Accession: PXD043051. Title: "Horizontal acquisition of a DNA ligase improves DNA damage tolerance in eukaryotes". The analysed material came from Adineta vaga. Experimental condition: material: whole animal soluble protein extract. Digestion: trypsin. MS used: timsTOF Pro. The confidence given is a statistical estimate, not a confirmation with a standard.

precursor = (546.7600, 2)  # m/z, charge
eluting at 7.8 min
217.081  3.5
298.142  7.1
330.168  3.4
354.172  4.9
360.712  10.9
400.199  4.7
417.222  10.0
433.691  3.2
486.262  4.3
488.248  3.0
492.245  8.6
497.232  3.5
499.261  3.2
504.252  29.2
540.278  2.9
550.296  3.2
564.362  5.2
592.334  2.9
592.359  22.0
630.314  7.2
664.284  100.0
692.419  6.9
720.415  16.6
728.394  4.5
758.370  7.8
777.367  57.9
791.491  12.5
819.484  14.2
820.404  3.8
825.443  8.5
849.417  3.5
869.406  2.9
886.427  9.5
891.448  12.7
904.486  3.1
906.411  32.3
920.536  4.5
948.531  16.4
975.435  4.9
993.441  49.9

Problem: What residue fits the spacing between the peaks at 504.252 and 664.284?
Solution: Difference 160.032, in line with cysteine (C) with carbamidomethylation (residue mass 160.031).

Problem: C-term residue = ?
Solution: Residue: arginine (R).

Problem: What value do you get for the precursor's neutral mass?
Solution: (m/z − 1.00728) × 2 = 1091.505 Da.

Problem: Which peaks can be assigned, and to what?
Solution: 217.081: int SE, 298.142: b_3-H2O, 330.168: int SEL, 400.199: y_3-NH3, 417.222: y_3, 504.252: y_4, 664.284: y_5, 777.367: y_6, 906.411: y_7, 975.435: y_8-H2O, 993.441: y_8

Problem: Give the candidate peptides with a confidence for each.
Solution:
1) VSELC(+57.02)SNQR 99%

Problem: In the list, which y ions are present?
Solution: y3, y4, y5, y6, y7 and y8.

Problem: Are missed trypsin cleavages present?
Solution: None were missed.

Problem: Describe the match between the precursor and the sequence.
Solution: The theoretical value, m/z 546.7588, yields a relative error of +2.3 ppm.

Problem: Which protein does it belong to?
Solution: TROVE domain-containing protein (EDS130_LOCUS13236, A0A814EEV4, Adineta ricciae), residues 1799 to 1807.